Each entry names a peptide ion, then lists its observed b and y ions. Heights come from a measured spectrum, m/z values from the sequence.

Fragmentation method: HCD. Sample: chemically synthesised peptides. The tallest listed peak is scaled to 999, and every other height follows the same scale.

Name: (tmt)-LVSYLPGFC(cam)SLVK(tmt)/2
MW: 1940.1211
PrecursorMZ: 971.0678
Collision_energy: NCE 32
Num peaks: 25
343.254 280 b1
376.276 280 y1
442.323 260 b2
475.344 130 y2
529.355 210 b3
568.820 60 y8(2+)
588.428 40 y3
625.362 30 y9(2+)
675.460 60 y4
692.418 480 b4
805.502 739 b5
835.491 80 y5
959.576 30 b7
982.559 40 y6
1039.581 60 y7
1106.645 40 b8
1136.634 999 y8
1249.718 170 y9
1266.675 10 b9
1353.707 20 b10
1412.781 60 y10
1466.792 40 b11
1499.813 170 y11
1565.860 50 b12
1598.881 110 y12

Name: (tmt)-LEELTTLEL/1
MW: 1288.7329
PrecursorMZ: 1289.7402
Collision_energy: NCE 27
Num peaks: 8
343.254 120 b1
472.297 160 b2
601.339 350 b3
714.424 549 b4
815.471 579 b5
916.519 649 b6
1029.603 809 b7
1158.646 999 b8

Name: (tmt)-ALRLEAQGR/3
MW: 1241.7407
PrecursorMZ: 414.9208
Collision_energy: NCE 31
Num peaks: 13
175.119 375 y1
232.140 250 y2
285.700 500 b3(2+)
301.207 375 b1
360.199 375 y3
406.763 500 b5(2+)
431.236 999 y4
442.282 250 b6(2+)
471.778 125 y8(2+)
506.311 500 b7(2+)
534.822 624 b8(2+)
560.279 624 y5
673.363 500 y6

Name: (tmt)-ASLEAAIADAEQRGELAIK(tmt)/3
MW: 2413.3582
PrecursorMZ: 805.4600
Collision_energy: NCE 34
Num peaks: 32
301.207 170 b1
376.276 300 y1
388.239 140 b2
489.360 110 y2
501.323 90 b3
560.397 140 y3
572.356 340 y8(2+)
630.366 210 b4
672.396 999 y10(2+)
673.481 90 y4
701.403 180 b5
729.909 30 y11(2+)
765.428 90 y12(2+)
772.440 330 b6
778.418 80 b13(2+)
802.524 20 y5
821.970 100 y13(2+)
857.488 100 y14(2+)
859.545 160 y6
871.450 100 b15(2+)
885.524 160 b7
893.007 160 y15(2+)
927.992 30 b16(2+)
956.561 80 b8
957.528 140 y16(2+)
963.510 110 b17(2+)
1014.070 60 y17(2+)
1020.052 80 b18(2+)
1057.586 170 y18(2+)
1071.588 390 b9
1142.625 30 b10
1271.668 100 b11

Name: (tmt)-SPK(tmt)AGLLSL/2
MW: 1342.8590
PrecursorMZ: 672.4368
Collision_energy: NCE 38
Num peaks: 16
132.102 20 y1
219.134 100 y2
317.202 360 b1
332.218 20 y3
421.779 120 b4(2+)
450.289 330 b5(2+)
506.831 999 b6(2+)
514.339 20 y8(2+)
563.373 869 b7(2+)
606.889 440 b8(2+)
771.513 10 b3
842.550 20 b4
899.571 30 b5
1012.656 30 b6
1027.671 230 y8
1125.740 10 b7

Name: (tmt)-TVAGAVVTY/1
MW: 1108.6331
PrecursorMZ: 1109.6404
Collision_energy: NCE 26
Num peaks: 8
331.218 70 b1
430.286 170 b2
501.323 210 b3
558.345 130 b4
629.382 529 b5
728.450 989 b6
827.519 999 b7
928.567 470 b8

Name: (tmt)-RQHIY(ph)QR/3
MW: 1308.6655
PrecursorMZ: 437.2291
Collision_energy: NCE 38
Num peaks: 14
175.119 879 y1
193.639 230 b1(2+)
257.669 310 b2(2+)
303.178 240 y2
326.198 949 b3(2+)
382.740 809 b4(2+)
386.271 300 b1
398.679 100 y5(2+)
504.255 420 b5(2+)
546.207 999 y3
568.284 220 b6(2+)
651.389 200 b3
659.291 749 y4
796.350 210 y5

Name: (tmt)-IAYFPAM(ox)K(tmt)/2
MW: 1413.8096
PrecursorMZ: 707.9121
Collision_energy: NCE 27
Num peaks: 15
343.254 919 b1
346.204 70 y4(2+)
376.276 190 y1
414.291 659 b2
419.738 40 y5(2+)
523.311 60 y2
577.355 639 b3
594.348 40 y3
691.401 999 y4
724.423 989 b4
838.469 300 y5
892.513 50 b6
1001.533 170 y6
1039.548 30 b7
1072.570 300 y7

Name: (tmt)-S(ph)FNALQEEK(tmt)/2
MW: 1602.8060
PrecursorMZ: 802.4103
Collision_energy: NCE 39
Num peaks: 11
376.276 549 y1
397.169 120 b1
505.318 330 y2
634.361 250 y3
658.280 80 b3
729.317 50 b4
762.419 999 y4
875.504 140 y5
946.541 100 y6
1060.584 50 y7
1207.652 40 y8